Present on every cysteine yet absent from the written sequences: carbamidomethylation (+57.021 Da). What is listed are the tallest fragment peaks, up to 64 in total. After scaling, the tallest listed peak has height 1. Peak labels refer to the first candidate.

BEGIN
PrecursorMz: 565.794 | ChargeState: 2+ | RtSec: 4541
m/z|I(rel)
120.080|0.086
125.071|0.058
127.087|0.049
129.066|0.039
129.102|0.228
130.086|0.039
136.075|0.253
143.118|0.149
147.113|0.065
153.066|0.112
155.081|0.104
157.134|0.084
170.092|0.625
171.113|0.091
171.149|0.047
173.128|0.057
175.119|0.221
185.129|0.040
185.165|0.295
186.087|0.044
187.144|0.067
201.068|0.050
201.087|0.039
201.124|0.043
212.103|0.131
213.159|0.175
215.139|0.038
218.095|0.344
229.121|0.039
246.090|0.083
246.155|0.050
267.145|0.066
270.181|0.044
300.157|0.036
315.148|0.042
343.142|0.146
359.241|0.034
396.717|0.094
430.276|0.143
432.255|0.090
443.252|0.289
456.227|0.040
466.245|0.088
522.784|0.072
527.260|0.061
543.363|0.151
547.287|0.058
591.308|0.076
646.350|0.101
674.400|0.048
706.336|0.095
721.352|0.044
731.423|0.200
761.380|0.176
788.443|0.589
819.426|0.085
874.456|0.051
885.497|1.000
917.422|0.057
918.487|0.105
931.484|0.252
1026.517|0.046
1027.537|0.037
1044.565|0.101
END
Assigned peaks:
175.119: y1
246.155: y2
359.241: y3
430.276: y4
543.363: y5
674.400: y6
731.423: y7
788.443: y8
885.497: y9
443.252: y9++
246.090: b2
343.142: b3
218.095: a2
315.148: a3
127.087: internal-PG-CO
155.081: internal-PG
157.134: internal-IA-CO
185.129: internal-IA
212.103: internal-PGG
456.227: internal-PGGMI
527.260: internal-PGGMIA
Potential peptides:
1) NMPGGMIALAR, probability 0.99
Mods: none; Share of listed intensity explained: 47%; Bonds covered: 9 of 10; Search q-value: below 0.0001; From protein: Dihydroxy-acid dehydratase (ilvD, Q1LJJ9); Location: 126-136; Taxon: Cupriavidus metallidurans; Residues whose order the peaks leave open: N1-M2

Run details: The sample derives from Cupriavidus metallidurans CH34. Sample conditions: medium: Tris-buffered mineral salt medium with sodium gluconate. Enzymatic digestion was performed using trypsin. MS instrument: Orbitrap Exploris 480 | fragmentation: HCD.